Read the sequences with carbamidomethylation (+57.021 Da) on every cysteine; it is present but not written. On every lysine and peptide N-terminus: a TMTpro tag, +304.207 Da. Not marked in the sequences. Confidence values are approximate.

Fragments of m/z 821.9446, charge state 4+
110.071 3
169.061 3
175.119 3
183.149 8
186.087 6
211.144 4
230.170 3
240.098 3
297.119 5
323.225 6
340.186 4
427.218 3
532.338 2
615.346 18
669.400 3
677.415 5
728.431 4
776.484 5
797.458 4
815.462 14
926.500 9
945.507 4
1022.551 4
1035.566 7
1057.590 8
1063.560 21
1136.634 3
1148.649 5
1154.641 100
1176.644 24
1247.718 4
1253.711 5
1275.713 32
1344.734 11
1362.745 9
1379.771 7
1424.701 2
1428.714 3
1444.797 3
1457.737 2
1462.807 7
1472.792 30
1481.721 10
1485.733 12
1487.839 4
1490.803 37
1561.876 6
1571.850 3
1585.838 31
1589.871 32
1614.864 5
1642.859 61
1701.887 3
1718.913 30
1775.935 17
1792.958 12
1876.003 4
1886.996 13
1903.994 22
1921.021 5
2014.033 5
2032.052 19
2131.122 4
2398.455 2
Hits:
1. QVHQEHLVSQVEGQQVPLESLPEITR, 0.99
Mods: only the fixed ones
Elemental formula: C137[13C]7H235N39[15N]2O46
Theoretical neutral mass: 3283.7485 Da
Precursor error: +0.2 ppm
Intensity explained: 72%
Bonds covered: 20 of 25
Protein: EKC/KEOPS complex subunit Tprkb (Tprkb, Q5PQR8)
Location: 116-141
Protein's organism: Rattus norvegicus
Measured neutral mass: 3283.749 Da
Stretches of unproven order: Q1-V2, L18-E19, P22-T25
Assigned peaks: 110.071: Imm-H; 175.119: y1; 183.149: internal PL-28; 186.087: internal GQ; 211.144: internal PL; 340.186: internal PLE; 427.218: internal PLES; 532.338: b2; 615.346: y5; 669.400: b3; 728.431: y6; 797.458: b4; 815.462: y7; 926.500: b5; 1035.566: a6; 1057.590: y9; 1063.560: b6; 1136.634: y10-18; 1148.649: a7; 1154.641: y10; 1176.644: b7; 1247.718: a8; 1253.711: y11; 1275.713: b8; 1344.734: b9-18; 1362.745: b9; 1462.807: a10; 1472.792: b10-18; 1490.803: b10; 1561.876: a11; 1571.850: b11-18; 1589.871: b11; 1701.887: b12-17; 1718.913: b12; 1775.935: b13; 1876.003: a14; 1903.994: b14; 2014.033: b15-18; 2032.052: b15; 2131.122: b16

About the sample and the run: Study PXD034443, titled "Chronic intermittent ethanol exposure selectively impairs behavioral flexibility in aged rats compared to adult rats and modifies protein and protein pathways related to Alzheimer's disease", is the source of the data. The origin of the sample is Rattus norvegicus. Digestion of the proteins employed trypsin. Spectra from Q Exactive HF.